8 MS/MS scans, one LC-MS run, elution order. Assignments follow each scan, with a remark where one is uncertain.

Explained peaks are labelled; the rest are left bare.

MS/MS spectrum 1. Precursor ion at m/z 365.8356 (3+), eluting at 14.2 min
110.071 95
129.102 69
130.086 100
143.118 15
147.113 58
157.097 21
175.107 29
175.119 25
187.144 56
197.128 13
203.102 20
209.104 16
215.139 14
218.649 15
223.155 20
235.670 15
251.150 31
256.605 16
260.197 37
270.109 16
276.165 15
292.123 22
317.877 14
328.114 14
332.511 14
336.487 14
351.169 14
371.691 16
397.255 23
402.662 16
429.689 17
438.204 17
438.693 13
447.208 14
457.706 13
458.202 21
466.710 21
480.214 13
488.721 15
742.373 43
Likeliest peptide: not identified

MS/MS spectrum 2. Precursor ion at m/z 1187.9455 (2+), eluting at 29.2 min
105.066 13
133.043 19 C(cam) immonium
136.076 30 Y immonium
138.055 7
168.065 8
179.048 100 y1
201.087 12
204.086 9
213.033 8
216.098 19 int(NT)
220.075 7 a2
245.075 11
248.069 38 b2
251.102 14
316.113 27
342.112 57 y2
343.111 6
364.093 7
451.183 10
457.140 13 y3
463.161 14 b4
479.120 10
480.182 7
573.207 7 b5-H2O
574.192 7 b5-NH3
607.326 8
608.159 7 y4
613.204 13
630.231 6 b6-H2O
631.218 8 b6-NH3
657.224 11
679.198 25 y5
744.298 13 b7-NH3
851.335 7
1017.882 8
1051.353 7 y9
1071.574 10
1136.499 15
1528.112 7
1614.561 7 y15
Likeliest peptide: SC(cam)NTQGLSGATC(cam)SGDTVAEDYC(cam) with a sodium ion in place of a proton (+21.982 Da) (unlocalised), tentative

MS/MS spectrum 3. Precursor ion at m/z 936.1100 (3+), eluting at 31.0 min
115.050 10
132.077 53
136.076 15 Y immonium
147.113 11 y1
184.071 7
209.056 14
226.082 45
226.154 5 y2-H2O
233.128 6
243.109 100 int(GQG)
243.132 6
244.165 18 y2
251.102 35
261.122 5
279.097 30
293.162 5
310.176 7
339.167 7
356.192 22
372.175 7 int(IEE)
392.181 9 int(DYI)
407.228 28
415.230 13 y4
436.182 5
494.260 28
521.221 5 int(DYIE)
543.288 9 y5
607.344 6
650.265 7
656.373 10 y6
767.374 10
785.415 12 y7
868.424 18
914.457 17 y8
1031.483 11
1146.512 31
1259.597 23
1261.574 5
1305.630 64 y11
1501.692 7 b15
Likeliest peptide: PM(ox)TESLGEGQGQAAKDYIEELQGNPK, fairly confident; alternatively P(ox)MTESLGEGQGQAAKDYIEELQGNPK, doubtful
The fragments leave the site open.
Bond coverage: 8 of 25
Source protein: Apolipoprotein A-II (apoa2, A0A1S3N7Q2)
Organism: Salmo salar

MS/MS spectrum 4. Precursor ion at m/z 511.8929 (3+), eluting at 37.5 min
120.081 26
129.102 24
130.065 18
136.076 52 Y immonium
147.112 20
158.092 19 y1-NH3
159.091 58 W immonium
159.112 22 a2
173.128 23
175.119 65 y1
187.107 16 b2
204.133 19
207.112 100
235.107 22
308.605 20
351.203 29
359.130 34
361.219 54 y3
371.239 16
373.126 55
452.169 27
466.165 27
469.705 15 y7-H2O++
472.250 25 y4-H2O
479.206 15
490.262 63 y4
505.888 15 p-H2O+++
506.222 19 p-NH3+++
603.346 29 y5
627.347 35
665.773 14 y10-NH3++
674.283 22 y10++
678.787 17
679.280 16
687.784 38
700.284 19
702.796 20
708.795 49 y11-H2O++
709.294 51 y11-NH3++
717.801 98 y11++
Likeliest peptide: VSNYNEWIESVR with a calcium ion in place of two protons (+37.947 Da); the site is not settled, fairly confident
Source protein: Vitamin K-dependent protein C (proc, A0A1S3LUK3)
Organism: Salmo salar

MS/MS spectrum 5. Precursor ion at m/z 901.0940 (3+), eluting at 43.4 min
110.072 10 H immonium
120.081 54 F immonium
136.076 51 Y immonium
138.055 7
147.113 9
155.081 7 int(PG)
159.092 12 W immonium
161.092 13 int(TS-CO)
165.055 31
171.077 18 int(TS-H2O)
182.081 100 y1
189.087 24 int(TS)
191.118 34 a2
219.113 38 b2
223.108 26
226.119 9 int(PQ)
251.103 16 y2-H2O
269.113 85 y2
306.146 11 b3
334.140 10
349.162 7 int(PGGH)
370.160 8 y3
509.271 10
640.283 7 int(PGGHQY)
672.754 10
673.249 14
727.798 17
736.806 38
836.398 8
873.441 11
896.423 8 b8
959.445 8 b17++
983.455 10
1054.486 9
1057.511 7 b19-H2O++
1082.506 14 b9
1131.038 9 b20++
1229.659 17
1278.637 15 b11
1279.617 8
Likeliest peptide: FASPQLDHWPVPGGHQYTLEATSY, fairly confident
Bond coverage: 10 of 23

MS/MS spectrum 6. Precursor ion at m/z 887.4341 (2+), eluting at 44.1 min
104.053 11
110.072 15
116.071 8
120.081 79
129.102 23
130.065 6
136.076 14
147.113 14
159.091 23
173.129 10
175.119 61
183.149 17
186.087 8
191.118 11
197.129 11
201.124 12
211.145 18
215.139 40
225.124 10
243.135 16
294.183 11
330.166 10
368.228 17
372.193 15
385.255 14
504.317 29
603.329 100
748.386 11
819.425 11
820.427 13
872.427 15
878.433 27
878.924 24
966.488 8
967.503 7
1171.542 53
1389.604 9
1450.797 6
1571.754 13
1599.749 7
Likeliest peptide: not identified

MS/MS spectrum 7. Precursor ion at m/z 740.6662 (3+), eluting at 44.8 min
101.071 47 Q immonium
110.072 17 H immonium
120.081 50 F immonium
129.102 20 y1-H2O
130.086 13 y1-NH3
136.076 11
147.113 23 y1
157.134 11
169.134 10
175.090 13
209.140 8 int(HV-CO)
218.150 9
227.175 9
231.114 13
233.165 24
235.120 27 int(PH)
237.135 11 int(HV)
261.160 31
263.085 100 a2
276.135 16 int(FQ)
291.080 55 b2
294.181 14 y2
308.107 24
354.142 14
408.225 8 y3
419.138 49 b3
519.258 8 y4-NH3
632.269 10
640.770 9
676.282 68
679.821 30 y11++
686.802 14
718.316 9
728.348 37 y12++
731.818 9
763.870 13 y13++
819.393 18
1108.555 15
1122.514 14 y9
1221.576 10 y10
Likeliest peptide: C(pyrocam)FQFQAPHVENDEVQNFK, leaning

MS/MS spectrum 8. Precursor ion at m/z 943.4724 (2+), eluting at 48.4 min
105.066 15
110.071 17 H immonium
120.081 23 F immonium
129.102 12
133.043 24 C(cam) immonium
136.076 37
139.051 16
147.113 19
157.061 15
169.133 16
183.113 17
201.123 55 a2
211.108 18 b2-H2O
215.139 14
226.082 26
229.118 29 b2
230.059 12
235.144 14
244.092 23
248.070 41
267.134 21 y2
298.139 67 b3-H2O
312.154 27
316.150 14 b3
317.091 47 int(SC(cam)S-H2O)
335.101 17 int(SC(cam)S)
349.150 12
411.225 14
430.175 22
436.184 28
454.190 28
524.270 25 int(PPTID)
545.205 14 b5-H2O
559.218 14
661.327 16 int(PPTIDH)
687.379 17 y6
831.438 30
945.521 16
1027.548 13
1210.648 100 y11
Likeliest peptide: EVSC(cam)SIPPTIDHGIITF, fairly confident
Bond coverage: 5 of 16

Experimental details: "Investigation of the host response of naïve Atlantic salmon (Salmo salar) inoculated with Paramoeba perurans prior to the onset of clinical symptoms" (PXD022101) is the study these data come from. The sample was sourced from Salmo salar. Serum diluted in Tris/SDS buffer, reduced with DTT, FASP clean-up, iodoacetamide alkylation, trypsin digestion, C18 StageTip desalting; 60 min C18 nanoLC gradient, Q Exactive data-dependent top-12 HCD, label-free. Enzyme: trypsin. MS2 spectra: HCD, acquired on Q Exactive.